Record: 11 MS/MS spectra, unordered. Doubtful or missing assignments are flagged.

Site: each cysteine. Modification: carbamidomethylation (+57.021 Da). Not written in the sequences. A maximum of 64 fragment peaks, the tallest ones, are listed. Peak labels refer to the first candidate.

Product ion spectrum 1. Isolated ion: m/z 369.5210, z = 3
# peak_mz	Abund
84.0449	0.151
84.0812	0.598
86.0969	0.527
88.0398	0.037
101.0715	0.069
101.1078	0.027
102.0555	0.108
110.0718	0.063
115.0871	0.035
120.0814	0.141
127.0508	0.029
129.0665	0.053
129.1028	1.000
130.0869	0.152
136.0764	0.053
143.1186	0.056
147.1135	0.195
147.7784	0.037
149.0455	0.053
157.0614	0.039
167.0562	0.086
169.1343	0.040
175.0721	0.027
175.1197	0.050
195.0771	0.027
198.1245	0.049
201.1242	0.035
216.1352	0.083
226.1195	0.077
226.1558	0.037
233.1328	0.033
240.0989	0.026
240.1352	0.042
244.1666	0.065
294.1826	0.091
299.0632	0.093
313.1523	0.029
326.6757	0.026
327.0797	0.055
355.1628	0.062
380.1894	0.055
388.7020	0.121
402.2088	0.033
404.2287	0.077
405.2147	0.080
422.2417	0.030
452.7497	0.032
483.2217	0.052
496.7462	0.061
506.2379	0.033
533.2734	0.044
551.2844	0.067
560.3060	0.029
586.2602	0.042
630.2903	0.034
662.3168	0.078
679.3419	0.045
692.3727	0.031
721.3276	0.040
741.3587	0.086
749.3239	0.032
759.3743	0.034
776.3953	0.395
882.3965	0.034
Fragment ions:
m/z 147.1135: y(1) +K
m/z 294.1826: y(2) +F
m/z 422.2417: y(3) +Q
m/z 551.2844: y(4) +E
m/z 679.3419: y(5) +Q
m/z 776.3953: y(6) +P
m/z 388.7020: y(6)++
m/z 452.7497: y(7)++ +K
m/z 129.1028: y(1)-H2O
m/z 130.0869: y(1)-NH3
m/z 404.2287: y(3)-H2O
m/z 405.2147: y(3)-NH3
m/z 533.2734: y(4)-H2O
m/z 662.3168: y(5)-NH3
m/z 759.3743: y(6)-NH3
m/z 380.1894: y(6)-NH3++
m/z 313.1523: b(3)-H2O
m/z 88.0398: a(1)
m/z 175.0721: a(2)
m/z 355.1628: PQE internal
m/z 483.2217: PQEQ internal
m/z 630.2903: PQEQF internal
m/z 84.0449: imm. E-H2O
m/z 84.0812: imm. K-NH3
m/z 101.0715: imm. Q
m/z 101.1078: imm. K
m/z 102.0555: imm. E
m/z 120.0814: imm. F
Best hit: N[Deamidated]SKPQEQFK
Confidence in the match: 99%
Mods: deamidation on N1
Intensity explained: 64%
Observed mass: 1105.541 Da
Order not fixed by the main ion series: N1-S2

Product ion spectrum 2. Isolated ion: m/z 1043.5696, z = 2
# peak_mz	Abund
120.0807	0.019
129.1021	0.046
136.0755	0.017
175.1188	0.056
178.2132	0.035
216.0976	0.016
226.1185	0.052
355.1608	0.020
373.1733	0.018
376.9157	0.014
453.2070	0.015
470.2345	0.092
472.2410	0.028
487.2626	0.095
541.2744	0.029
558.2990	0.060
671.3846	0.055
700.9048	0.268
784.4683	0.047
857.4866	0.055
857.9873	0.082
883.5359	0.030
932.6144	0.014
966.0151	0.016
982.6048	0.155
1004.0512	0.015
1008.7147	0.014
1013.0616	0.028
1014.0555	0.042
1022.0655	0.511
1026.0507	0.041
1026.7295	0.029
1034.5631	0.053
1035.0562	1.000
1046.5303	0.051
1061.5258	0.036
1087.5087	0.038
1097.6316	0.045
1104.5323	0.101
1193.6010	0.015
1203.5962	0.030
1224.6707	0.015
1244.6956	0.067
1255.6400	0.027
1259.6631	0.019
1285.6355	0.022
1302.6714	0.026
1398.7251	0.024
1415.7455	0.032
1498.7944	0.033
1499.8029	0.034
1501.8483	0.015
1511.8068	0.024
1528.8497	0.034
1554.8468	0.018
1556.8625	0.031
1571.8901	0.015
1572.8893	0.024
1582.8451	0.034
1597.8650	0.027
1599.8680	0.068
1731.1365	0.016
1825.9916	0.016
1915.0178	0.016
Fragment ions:
m/z 175.1188: y(1) +R
m/z 487.2626: y(4) +PQS
m/z 558.2990: y(5) +A
m/z 671.3846: y(6) +L
m/z 784.4683: y(7) +L
m/z 883.5359: y(8) +V
m/z 982.6048: y(9) +V
m/z 1097.6316: y(10) +D
m/z 1244.6956: y(11) +F
m/z 700.9048: y(12)++ +R
m/z 857.4866: y(15)++ +VVD
m/z 470.2345: y(4)-NH3
m/z 541.2744: y(5)-NH3
m/z 1498.7944: y(13)-NH3
m/z 1597.8650: y(14)-NH3
m/z 1825.9916: y(16)-NH3
m/z 1034.5631: parent-NH3++
m/z 120.0807: imm. F
m/z 857.9873: y(15)++ 13C
m/z 1035.0562: parent-NH3++ 13C
m/z 1499.8029: y(13)-NH3 13C
Best hit: [Acetyl]-LSEVVDRFDVVLLAPQSR isolated at M+1
Confidence in the match: 99%
Mods: acetylation on the N-terminus
Intensity explained: 58%
Observed mass: 2085.125 Da (M+1 peak)
Order not fixed by the main ion series: L1-E3, V4-D6, P15-S17

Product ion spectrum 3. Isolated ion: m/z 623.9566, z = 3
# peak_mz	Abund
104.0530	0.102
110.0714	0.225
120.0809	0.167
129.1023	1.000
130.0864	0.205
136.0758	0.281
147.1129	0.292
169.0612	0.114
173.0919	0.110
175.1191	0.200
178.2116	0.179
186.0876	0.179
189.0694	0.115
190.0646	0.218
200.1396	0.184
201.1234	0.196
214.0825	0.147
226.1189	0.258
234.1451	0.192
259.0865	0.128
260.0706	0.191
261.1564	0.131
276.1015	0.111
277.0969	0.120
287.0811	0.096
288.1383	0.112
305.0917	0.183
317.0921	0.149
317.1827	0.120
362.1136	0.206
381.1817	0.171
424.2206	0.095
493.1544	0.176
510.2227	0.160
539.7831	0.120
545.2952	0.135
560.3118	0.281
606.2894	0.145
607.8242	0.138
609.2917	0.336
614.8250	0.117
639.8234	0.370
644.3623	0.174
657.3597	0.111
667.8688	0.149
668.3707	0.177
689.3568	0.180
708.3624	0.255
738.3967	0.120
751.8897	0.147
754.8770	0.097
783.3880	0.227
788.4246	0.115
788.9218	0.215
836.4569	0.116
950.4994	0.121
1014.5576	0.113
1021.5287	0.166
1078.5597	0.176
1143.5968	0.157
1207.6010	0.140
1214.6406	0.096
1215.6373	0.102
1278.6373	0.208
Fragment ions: nothing assigned
Best hit: none found
Observed mass: 1868.848 Da

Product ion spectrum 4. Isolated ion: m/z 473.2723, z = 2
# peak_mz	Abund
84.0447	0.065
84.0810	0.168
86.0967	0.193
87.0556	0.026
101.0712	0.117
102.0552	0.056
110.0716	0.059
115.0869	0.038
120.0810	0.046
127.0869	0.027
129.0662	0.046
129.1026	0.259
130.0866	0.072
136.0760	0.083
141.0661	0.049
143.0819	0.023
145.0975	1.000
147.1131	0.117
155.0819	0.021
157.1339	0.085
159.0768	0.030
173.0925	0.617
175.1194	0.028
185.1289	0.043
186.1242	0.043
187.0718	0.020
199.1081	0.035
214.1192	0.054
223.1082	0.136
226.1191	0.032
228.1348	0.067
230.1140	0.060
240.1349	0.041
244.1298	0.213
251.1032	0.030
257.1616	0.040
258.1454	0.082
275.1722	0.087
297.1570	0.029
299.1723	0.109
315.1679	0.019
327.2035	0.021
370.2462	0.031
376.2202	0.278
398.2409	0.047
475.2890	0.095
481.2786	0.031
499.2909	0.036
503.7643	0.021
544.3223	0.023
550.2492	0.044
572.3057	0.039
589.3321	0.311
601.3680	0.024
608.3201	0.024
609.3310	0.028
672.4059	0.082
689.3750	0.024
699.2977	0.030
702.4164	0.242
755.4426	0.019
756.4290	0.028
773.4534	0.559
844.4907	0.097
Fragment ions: nothing assigned
Best hit: no confident match
Observed mass: 944.530 Da

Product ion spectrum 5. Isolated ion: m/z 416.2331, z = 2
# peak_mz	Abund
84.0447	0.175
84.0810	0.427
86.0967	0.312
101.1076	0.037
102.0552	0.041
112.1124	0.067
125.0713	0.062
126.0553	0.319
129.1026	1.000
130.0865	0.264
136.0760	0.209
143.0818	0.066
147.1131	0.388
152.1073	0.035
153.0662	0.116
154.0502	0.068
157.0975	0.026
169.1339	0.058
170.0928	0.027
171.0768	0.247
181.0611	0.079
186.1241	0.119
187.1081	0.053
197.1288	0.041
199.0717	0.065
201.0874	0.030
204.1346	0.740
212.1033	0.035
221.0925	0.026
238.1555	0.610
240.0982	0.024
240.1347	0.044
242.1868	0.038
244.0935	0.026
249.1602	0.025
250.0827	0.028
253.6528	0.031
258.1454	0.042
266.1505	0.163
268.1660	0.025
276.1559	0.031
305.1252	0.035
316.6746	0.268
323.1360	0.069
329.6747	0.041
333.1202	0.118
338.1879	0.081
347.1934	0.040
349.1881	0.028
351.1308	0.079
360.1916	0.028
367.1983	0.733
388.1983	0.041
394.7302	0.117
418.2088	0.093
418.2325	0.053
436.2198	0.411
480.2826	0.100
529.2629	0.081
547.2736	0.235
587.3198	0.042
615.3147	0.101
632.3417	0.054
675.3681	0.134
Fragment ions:
m/z 147.1131: y(1) +K
m/z 204.1346: y(2) +G
m/z 418.2325: y(4) +VD
m/z 547.2736: y(5) +E
m/z 675.3681: y(6) +K
m/z 338.1879: y(6)++
m/z 129.1026: y(1)-H2O
m/z 130.0865: y(1)-NH3
m/z 186.1241: y(2)-H2O
m/z 187.1081: y(2)-NH3
m/z 529.2629: y(5)-H2O
m/z 329.6747: y(6)-NH3++
m/z 84.0447: imm. E-H2O
m/z 84.0810: imm. K-NH3
m/z 86.0967: imm. L/I
m/z 101.1076: imm. K
m/z 102.0552: imm. E
Best hit: [Acetyl]-LKEVDGK isolated at M+1
Confidence in the match: 90%
Mods: acetylation on the N-terminus
Intensity explained: 45%
Observed mass: 830.452 Da (M+1 peak)
Order not fixed by the main ion series: V4-D5

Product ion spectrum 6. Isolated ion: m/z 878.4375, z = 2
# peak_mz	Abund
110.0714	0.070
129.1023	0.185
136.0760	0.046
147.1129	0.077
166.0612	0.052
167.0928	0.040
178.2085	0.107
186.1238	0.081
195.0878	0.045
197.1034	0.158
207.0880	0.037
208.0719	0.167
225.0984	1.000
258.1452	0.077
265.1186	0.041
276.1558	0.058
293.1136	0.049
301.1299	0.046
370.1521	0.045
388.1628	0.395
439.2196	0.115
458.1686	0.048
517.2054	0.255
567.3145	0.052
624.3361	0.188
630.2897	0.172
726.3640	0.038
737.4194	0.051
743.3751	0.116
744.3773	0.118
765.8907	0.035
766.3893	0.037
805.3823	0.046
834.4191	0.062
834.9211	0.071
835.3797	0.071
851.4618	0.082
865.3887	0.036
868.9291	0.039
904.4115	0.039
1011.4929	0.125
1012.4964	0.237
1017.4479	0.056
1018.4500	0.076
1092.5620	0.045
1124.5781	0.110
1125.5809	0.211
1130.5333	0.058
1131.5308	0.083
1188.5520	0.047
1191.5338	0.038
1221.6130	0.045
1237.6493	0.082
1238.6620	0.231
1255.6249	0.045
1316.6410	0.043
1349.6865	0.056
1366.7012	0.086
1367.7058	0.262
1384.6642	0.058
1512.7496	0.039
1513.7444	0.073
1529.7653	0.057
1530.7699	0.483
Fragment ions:
m/z 147.1129: y(1) +K
m/z 276.1558: y(2) +E
m/z 439.2196: y(3) +Y
m/z 567.3145: y(4) +K
m/z 624.3361: y(5) +G
m/z 737.4194: y(6) +I
m/z 851.4618: y(7) +N
m/z 1011.4929: y(8) +C
m/z 1124.5781: y(9) +L
m/z 1366.7012: y(11) +EL
m/z 1529.7653: y(12) +Y
m/z 225.0984: b(2) +SH
m/z 388.1628: b(3) +Y
m/z 517.2054: b(4) +E
m/z 630.2897: b(5) +L
m/z 743.3751: b(6) +L
m/z 1017.4479: b(8) +CN
m/z 1130.5333: b(9) +I
m/z 129.1023: y(1)-H2O
m/z 258.1452: y(2)-H2O
m/z 1349.6865: y(11)-NH3
m/z 1512.7496: y(12)-NH3
m/z 207.0880: b(2)-H2O
m/z 370.1521: b(3)-H2O
m/z 197.1034: a(2)
m/z 186.1238: GK internal
m/z 265.1186: YE-CO internal
m/z 293.1136: YE internal
m/z 301.1299: HY internal
m/z 110.0714: imm. H
m/z 136.0760: imm. Y
m/z 744.3773: b(6) 13C
m/z 1012.4964: y(8) 13C
m/z 1018.4500: b(8) 13C
m/z 1125.5809: y(9) 13C
m/z 1131.5308: b(9) 13C
m/z 1367.7058: y(11) 13C
m/z 1513.7444: y(12)-NH3 13C
m/z 1530.7699: y(12) 13C
Best hit: SHYELLCNIGKYEK isolated at M+2
Confidence in the match: 95%
Mods: only the fixed ones
Intensity explained: 78%
Observed mass: 1754.860 Da (M+2 peak)
Order not fixed by the main ion series: S1-H2

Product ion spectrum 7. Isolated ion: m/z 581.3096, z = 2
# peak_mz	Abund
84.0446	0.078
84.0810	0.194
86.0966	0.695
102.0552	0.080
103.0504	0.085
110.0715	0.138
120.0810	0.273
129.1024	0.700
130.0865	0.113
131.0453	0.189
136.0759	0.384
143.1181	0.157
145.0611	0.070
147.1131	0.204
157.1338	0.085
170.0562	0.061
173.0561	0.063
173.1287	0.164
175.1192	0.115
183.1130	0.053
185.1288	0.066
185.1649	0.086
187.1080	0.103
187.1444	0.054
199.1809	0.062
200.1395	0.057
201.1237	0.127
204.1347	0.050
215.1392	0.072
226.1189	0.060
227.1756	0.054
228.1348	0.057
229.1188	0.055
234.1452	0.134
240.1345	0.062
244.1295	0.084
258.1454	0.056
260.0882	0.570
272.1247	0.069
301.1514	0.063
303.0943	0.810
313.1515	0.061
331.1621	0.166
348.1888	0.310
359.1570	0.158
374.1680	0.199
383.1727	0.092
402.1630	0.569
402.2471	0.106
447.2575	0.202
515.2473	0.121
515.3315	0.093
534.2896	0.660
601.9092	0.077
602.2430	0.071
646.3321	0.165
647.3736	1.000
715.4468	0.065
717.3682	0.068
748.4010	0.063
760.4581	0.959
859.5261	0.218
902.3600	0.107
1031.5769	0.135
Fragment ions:
m/z 147.1131: y(1) +K
m/z 234.1452: y(2) +S
m/z 348.1888: y(3) +N
m/z 447.2575: y(4) +V
m/z 534.2896: y(5) +S
m/z 647.3736: y(6) +L
m/z 760.4581: y(7) +I
m/z 859.5261: y(8) +V
m/z 1031.5769: y(10) +GD
m/z 129.1024: y(1)-H2O
m/z 130.0865: y(1)-NH3
m/z 331.1621: y(3)-NH3
m/z 102.0552: a(1)
m/z 272.1247: GDV internal
m/z 301.1514: SVN internal
m/z 84.0810: imm. K-NH3
m/z 86.0966: imm. L/I
Best hit: [Acetyl]-SGDVILSVNSK isolated at M+1
Confidence in the match: 90%
Mods: acetylation on the N-terminus
Intensity explained: 48%
Observed mass: 1160.605 Da (M+1 peak)
Order not fixed by the main ion series: G2-D3

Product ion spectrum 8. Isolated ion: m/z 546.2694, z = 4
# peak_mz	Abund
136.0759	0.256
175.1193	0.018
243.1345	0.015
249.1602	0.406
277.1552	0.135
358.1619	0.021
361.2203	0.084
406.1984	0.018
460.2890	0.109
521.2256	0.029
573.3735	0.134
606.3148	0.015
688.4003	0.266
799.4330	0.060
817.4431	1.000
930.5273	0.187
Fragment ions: nothing assigned
Best hit: unidentified
Observed mass: 2181.048 Da

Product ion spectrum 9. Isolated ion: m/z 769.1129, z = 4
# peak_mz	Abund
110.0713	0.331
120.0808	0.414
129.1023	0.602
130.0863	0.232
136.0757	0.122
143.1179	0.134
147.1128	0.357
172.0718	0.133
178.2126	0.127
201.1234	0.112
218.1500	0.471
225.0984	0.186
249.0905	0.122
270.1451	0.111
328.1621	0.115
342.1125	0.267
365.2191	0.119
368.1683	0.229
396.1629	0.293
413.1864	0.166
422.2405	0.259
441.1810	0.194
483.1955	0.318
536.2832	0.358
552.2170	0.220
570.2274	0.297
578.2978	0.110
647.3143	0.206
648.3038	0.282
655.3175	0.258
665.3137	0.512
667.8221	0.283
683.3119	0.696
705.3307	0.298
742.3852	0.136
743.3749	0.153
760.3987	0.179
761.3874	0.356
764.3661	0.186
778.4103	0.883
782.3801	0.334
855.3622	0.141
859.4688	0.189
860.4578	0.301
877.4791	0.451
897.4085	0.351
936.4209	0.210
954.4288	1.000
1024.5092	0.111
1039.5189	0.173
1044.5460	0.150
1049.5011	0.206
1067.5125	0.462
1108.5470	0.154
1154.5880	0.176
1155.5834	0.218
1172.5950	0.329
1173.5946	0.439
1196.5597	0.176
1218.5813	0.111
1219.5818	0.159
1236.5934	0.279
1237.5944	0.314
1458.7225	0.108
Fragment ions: nothing assigned
Best hit: unknown
Observed mass: 3072.422 Da

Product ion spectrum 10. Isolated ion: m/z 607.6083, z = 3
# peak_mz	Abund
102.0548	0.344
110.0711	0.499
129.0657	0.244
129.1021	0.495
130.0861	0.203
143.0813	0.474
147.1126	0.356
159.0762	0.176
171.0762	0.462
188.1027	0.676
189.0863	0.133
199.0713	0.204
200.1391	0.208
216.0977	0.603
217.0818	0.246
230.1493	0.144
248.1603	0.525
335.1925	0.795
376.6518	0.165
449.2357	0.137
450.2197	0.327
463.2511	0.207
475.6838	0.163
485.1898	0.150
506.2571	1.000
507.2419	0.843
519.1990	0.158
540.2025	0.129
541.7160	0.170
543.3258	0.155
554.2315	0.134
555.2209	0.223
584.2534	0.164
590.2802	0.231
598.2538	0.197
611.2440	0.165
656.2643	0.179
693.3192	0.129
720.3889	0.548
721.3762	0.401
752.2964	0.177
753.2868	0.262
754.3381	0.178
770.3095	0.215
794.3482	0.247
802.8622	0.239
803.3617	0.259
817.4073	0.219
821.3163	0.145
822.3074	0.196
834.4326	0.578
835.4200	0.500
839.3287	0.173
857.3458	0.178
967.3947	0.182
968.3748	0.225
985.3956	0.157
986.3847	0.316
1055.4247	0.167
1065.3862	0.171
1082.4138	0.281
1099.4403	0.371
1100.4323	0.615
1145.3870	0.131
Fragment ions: nothing assigned
Best hit: none found
Observed mass: 1819.803 Da

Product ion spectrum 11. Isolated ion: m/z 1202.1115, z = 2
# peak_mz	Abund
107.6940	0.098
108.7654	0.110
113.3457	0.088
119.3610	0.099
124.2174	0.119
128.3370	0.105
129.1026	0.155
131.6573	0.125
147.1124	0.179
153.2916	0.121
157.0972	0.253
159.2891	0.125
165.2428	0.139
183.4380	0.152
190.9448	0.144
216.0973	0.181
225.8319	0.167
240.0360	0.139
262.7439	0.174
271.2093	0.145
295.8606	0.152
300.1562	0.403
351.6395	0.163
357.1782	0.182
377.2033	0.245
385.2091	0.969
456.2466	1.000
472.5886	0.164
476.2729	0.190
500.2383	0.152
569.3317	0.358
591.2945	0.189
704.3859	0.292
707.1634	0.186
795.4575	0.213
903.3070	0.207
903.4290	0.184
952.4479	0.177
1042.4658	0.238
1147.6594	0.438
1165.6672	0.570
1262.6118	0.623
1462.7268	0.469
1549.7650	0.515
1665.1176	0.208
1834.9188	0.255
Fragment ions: nothing assigned
Best hit: none found
Observed mass: 2402.208 Da

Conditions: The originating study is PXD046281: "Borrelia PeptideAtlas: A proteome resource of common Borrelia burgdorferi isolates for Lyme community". The sample originates from Borreliella burgdorferi.